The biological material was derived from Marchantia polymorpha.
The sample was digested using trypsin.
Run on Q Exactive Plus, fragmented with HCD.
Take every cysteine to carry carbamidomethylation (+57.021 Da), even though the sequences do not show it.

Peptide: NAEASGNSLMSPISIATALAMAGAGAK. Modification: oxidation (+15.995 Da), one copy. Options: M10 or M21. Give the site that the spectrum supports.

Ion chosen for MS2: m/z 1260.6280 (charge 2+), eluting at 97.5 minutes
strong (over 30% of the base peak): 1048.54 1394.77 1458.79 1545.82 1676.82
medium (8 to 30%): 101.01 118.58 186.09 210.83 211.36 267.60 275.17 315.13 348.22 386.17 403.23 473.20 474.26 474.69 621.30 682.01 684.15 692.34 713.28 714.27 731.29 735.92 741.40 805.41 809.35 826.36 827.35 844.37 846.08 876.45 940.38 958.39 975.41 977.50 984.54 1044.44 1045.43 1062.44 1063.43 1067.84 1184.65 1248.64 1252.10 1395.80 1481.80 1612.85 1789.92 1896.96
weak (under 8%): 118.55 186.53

Site = M21; peptide = NAEASGNSLMSPISIATALAM[+15.9949]AGAGAK. Take y12 at 1048.54, y16 at 1458.79 and y17 at 1545.82: this evidence fits M21 and not M10.

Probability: 99%
Fragment ions: 186.09 [b2], 275.17 [y3], 315.13 [b3], 386.17 [b4], 403.23 [y5], 473.20 [b5], 474.26 [y6], 621.30 [y7], 692.34 [y8], 713.28 [b8-H2O], 714.27 [b8-NH3], 731.29 [b8], 805.41 [y9], 826.36 [b9-H2O], 827.35 [b9-NH3], 844.37 [b9], 876.45 [y10], 958.39 [b10-NH3], 975.41 [b10], 977.50 [y11], 984.54 [y12-CH4SO], 1044.44 [b11-H2O], 1045.43 [b11-NH3], 1048.54 [y12], 1062.44 [b11], 1184.65 [y14-CH4SO], 1248.64 [y14], 1252.10 [precursor-NH3^2], 1458.79 [y16], 1545.82 [y17], 1789.92 [y19]